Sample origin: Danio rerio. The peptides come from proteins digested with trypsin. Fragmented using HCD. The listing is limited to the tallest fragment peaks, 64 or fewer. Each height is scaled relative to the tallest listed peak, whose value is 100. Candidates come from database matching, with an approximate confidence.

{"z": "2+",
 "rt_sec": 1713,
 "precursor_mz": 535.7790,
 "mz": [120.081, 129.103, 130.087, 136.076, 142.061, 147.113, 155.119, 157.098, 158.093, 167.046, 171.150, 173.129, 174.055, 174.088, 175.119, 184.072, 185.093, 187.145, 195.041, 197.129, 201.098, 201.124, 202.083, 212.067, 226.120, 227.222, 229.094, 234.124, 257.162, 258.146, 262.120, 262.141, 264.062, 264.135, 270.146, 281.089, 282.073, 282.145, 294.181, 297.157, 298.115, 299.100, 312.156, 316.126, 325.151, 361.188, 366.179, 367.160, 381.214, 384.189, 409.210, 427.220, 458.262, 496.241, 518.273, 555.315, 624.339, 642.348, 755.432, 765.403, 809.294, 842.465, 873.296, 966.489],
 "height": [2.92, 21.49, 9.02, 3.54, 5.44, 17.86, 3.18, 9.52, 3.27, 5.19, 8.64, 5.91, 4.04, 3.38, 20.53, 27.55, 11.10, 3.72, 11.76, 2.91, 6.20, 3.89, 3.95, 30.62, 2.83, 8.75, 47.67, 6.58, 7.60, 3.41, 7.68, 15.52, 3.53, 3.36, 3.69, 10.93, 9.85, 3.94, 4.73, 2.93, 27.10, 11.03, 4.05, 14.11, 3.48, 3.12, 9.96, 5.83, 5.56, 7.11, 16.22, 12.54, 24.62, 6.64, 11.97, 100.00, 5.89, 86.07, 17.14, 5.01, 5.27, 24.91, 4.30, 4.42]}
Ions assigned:
147.11	y1 +K
262.14	y2 +D
458.26	y4 +PV
555.32	y5 +P
642.35	y6 +S
755.43	y7 +I
842.47	y8 +S
229.09	b2 +NN
316.13	b3 +S
129.10	y1-H2O
130.09	y1-NH3
624.34	y6-H2O
212.07	b2-NH3
298.12	b3-H2O
299.10	b3-NH3
201.10	a2
157.10	internal-SP-CO
173.13	internal-SI-CO
174.09	internal-NS-CO
184.07	internal-NS-H2O
185.09	internal-SP
197.13	internal-PV
201.12	internal-SI
202.08	internal-NS
264.14	internal-SPP-H2O
282.15	internal-SPP
294.18	internal-PPV
312.16	internal-PVD
381.21	internal-SPPV
409.21	internal-PPVD
Top candidate: NNSISPPVDK
Chance of being right: 0.99
Modifications: none; Formula: C45H75N13O17; Error: +2.9 ppm; Intensity explained: 72%; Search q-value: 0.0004; Taxon: Danio rerio; Observed mass: 1069.543 Da; Cleavage: one end was not made by the enzyme